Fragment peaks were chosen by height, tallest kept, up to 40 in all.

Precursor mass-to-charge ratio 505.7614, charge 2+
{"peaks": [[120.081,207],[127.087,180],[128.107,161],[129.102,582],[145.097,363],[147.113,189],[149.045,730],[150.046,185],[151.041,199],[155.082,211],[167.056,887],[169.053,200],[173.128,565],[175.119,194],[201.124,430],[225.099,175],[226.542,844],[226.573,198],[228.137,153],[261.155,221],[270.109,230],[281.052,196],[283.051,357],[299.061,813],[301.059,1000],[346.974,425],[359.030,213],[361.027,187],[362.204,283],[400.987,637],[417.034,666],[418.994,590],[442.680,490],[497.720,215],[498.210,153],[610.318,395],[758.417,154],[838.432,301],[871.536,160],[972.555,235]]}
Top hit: ATDLTFTNK
Estimated confidence: confident, 99%
Other contenders: n/a
Modifications: none; Molecular formula: C44H71N11O16; Theoretical neutral mass: 1009.5080 Da; Error: +0.2 ppm; Explained intensity: 20%; Cleavages seen: 5 of 8; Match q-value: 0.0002; Protein: Nonmuscle myosin heavy chain b (DAEQUDRAFT_732373, A0A165LNU6); Order not fixed by the main ion series: A1-T2, D3-L4, T5-F6
What each peak is: 147.11: y1, 261.16: y2, 362.20: y3, 610.32: y5, 838.43: y7, 129.10: y1-H2O, 155.08: b2-H2O, 270.11: b3-H2O, 145.10: a2, 120.08: imm(F)

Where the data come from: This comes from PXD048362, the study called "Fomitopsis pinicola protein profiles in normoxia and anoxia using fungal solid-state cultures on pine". Biological source: Fomitopsis pinicola. The proteins were cleaved with trypsin. Acquisition instrument: Orbitrap Exploris 480.